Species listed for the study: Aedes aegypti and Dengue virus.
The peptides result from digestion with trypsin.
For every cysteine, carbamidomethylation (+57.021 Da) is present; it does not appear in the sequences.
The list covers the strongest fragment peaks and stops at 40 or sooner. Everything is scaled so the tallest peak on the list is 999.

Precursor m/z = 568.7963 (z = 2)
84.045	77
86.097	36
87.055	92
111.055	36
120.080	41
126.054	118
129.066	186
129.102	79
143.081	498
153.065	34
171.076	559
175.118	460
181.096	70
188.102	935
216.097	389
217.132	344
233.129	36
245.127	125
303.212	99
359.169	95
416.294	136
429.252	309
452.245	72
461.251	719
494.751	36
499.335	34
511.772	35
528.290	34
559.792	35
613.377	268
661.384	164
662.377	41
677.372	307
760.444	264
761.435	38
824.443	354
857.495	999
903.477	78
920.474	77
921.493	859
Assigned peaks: 857.495 is y7-CH4SO, 188.102 is a2, 921.493 is y7, 461.251 is y7^2, 175.118 is y1, 216.097 is b2, 824.443 is y6, 217.132 is int. PF-CO, 429.252 is y7-CH4SO^2, 677.372 is y5, 613.377 is y5-CH4SO, 760.444 is y6-CH4SO, 416.294 is y3, 245.127 is int. PF, 303.212 is y2, 359.169 is int. PFN, 87.055 is a1, 120.080 is Imm-F, 86.097 is Imm-L/I, 511.772 is y8^2, 559.792 is precursor-H2O^2, 499.335 is y4-CH4SO
Assignment: NTPFNM(+15.99)LKR - 99%
Modified residues: oxidation on M6; Calculated mass: 1135.5808 Da; Matched intensity: 76%; Cleavages seen: 7 of 8; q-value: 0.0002